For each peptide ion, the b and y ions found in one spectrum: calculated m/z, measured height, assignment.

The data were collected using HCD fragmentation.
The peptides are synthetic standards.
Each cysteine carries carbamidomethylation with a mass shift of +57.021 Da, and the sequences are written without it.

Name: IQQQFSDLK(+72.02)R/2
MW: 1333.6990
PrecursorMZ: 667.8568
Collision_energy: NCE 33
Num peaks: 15
175.119 190 y1+
242.150 429 b2+
370.208 115 b3+
375.235 112 y2+
419.227 32 y6++
488.319 307 y3+
498.267 28 b4+
547.285 12 y8++
603.346 164 y4+
645.336 12 b5+
690.378 579 y5+
837.446 706 y6+
965.505 488 y7+
1093.564 999 y8+
1221.622 39 y9+

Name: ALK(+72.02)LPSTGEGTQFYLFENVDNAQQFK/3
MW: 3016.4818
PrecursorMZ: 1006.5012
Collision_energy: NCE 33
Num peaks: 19
147.113 137 y1+
185.128 63 b2+
294.181 123 y2+
385.245 999 b3+
422.240 121 y3+
498.329 174 b4+
550.298 97 y4+
621.336 84 y5+
735.378 145 y6+
850.405 279 y7+
949.474 117 y8+
1063.517 189 y9+
1084.549 32 b19++
1192.559 178 y10+
1255.653 47 b12+
1339.628 202 y11+
1402.721 44 b13+
1452.712 86 y12+
1615.775 66 y13+

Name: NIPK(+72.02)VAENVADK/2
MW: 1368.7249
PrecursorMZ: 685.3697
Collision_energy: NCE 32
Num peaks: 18
147.113 616 y1+
228.134 196 b2+
262.140 86 y2+
333.177 59 y3+
338.169 52 y6++
423.222 5 y8++
432.245 629 y4+
523.280 25 y9++
546.288 56 y5+
571.806 999 y10++
612.317 7 b11++
746.368 272 y7+
824.451 11 b7+
845.436 229 y8+
938.494 9 b8+
1037.563 4 b9+
1045.552 95 y9+
1142.605 562 y10+

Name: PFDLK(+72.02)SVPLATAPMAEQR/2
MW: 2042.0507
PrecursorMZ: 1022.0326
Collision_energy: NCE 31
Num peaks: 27
175.119 117 y1+
245.128 28 b2+
303.178 90 y2+
360.155 314 b3+
473.239 263 b4+
503.257 17 y4+
544.282 17 y10++
634.298 14 y5+
673.356 142 b5+
731.350 118 y6+
760.388 121 b6+
802.388 84 y7+
842.459 62 y15++
859.456 18 b7+
870.948 12 b16++
903.435 69 y8+
956.509 21 b8+
974.472 107 y9+
1087.556 24 y10+
1184.609 999 y11+
1241.678 5 b11+
1283.678 94 y12+
1312.715 13 b12+
1370.710 193 y13+
1570.826 80 y14+
1611.845 10 b15+
1683.910 5 y15+

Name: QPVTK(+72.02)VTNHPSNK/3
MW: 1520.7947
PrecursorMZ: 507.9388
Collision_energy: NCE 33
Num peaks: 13
147.113 393 y1+
261.156 116 y2+
291.653 170 y5++
399.199 334 y7++
445.241 999 y4+
448.733 163 y8++
548.791 265 y9++
582.299 264 y5+
599.315 503 y10++
688.352 274 b12++
696.342 153 y6+
797.390 583 y7+
896.458 357 y8+

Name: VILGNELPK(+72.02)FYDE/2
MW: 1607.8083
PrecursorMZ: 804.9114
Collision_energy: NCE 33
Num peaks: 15
148.060 332 y1+
213.160 427 b2+
263.087 999 y2+
326.244 93 b3+
383.265 70 b4+
426.151 194 y3+
492.240 40 y7++
497.308 53 b5+
573.219 87 y4+
626.351 530 b6+
739.435 477 b7+
773.335 36 y5+
870.388 574 y6+
1036.604 129 b9+
1183.672 75 b10+

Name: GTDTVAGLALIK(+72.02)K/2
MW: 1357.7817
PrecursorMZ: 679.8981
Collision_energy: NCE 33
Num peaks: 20
147.113 86 y1+
159.076 89 b2+
274.103 60 b3+
347.229 576 y2+
375.151 212 b4+
460.313 252 y3+
474.219 58 b5+
545.257 31 b6+
573.397 165 y4+
602.278 20 b7+
644.434 221 y5+
715.362 13 b8+
757.518 101 y6+
786.399 12 b9+
814.540 538 y7+
885.577 999 y8+
899.483 9 b10+
984.645 182 y9+
1085.693 64 y10+
1200.720 47 y11+